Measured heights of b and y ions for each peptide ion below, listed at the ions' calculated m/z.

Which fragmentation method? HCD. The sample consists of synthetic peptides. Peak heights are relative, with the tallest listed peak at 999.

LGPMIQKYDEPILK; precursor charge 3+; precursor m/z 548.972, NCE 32
[147.113,372] "y1",[171.113,224] "b2",[187.144,14] "y3++",[235.670,15] "y4++",[260.197,387] "y2",[268.166,72] "b3",[373.281,31] "y3",[399.206,96] "b4",[470.334,473] "y4",[503.284,93] "y8++"
[512.290,42] "b5",[567.314,123] "y9++",[599.376,233] "y5",[623.856,424] "y10++",[636.818,28] "b11++",[640.349,19] "b6",[689.376,549] "y11++",[693.360,17] "b12++",[714.403,293] "y6",[737.902,406] "y12++"
[766.413,999] "y13++",[768.444,15] "b7",[877.467,464] "y7",[1005.562,348] "y8",[1133.620,204] "y9",[1246.704,104] "y10",[1272.629,80] "b11",[1377.745,23] "y11",[1385.713,36] "b12"

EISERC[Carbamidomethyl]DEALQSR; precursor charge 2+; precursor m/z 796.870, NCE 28
[175.119,140] "y1",[243.134,47] "b2",[262.151,92] "y2",[390.210,75] "y3",[503.294,71] "y4",[567.770,512] "y9++",[574.331,413] "y5",[615.310,45] "b5",[675.807,96] "y11++",[703.373,738] "y6"
[732.349,999] "y12++",[818.400,102] "y7",[890.367,671] "b7",[978.431,142] "y8",[1019.410,221] "b8",[1090.447,174] "b9",[1203.531,137] "b10",[1331.590,88] "b11",[1418.622,118] "b12"

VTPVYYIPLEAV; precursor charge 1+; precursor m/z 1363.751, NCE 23
[318.166,7] "y3",[397.245,16] "b4",[528.303,544] "y5",[560.308,28] "b5",[641.387,104] "y6",[723.371,201] "b6",[804.450,39] "y7",[836.455,999] "b7",[933.508,24] "b8",[967.513,49] "y8"
[1046.592,76] "b9",[1163.635,119] "y10",[1175.635,210] "b10",[1246.672,179] "b11"

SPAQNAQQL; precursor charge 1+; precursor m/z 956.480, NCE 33
[132.102,34] "y1",[185.092,403] "b2",[256.129,456] "b3",[260.160,186] "y2",[384.188,739] "b4",[388.219,101] "y3",[498.231,632] "b5",[569.268,999] "b6",[573.299,40] "y5",[697.326,430] "b7"
[701.358,33] "y6",[825.385,184] "b8",[869.448,64] "y8"

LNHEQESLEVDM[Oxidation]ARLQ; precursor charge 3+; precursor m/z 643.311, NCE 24
[147.076,212] "y1",[228.134,9] "b2",[260.160,164] "y2",[311.651,10] "b5++",[317.671,66] "y5++",[365.193,32] "b3",[375.184,225] "y6++",[376.172,35] "b6++",[416.262,202] "y3",[419.688,166] "b7++"
[424.718,309] "y7++",[476.230,182] "b8++",[487.299,363] "y4",[489.240,66] "y8++",[494.236,60] "b4",[540.751,439] "b9++",[545.782,45] "y9++",[589.298,24] "y10++",[590.286,79] "b10++",[622.294,200] "b5"
[634.334,295] "y5",[647.799,125] "b11++",[721.317,45] "b12++",[749.361,999] "y6",[751.337,189] "b6",[756.835,11] "b13++",[834.886,169] "b14++",[838.369,284] "b7",[848.429,537] "y7",[850.899,11] "y14++"
[891.428,121] "b15++",[951.453,186] "b8",[977.472,267] "y8",[1080.496,427] "b9",[1090.556,25] "y9",[1177.588,8] "y10",[1179.564,57] "b10",[1294.591,23] "b11"

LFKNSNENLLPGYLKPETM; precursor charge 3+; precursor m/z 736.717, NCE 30
[150.058,117] "y1",[251.106,109] "y2",[261.160,113] "b2",[380.149,7] "y3",[389.255,19] "b3",[417.211,35] "b7++",[441.225,8] "y7++",[474.233,372] "b8++",[477.201,285] "y4",[503.298,36] "b4"
[518.263,999] "y9++",[530.775,285] "b9++",[574.805,44] "y10++",[590.330,23] "b5",[605.296,225] "y5",[718.380,88] "y6",[833.415,78] "b7",[881.444,80] "y7",[938.465,143] "y8",[947.458,235] "b8"
[974.496,8] "y17++",[1035.518,842] "y9",[1060.542,223] "b9",[1148.602,34] "y10",[1173.626,123] "b10"

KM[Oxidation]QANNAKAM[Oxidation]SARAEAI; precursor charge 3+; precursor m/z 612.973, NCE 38
[132.102,373] "y1",[203.139,238] "y2",[238.120,26] "b4++",[276.138,213] "b2",[295.142,49] "b5++",[352.163,194] "b6++",[387.682,52] "b7++",[403.219,19] "y4",[404.196,67] "b3",[432.716,19] "y8++"
[475.233,120] "b4",[487.248,124] "b9++",[532.282,236] "y10++",[559.320,123] "y5",[567.800,103] "y11++",[589.276,167] "b5",[624.822,80] "y12++",[630.357,318] "y6",[639.800,25] "b12++",[681.843,128] "y13++"
[703.319,209] "b6",[717.389,999] "y7",[717.851,140] "b13++",[774.356,254] "b7",[781.391,203] "y15++",[817.891,31] "b15++",[854.909,69] "y16++",[864.424,381] "y8",[935.461,754] "y9",[1063.556,198] "y10"
[1134.594,53] "y11",[1248.636,29] "y12",[1362.679,24] "y13",[1433.717,18] "y14"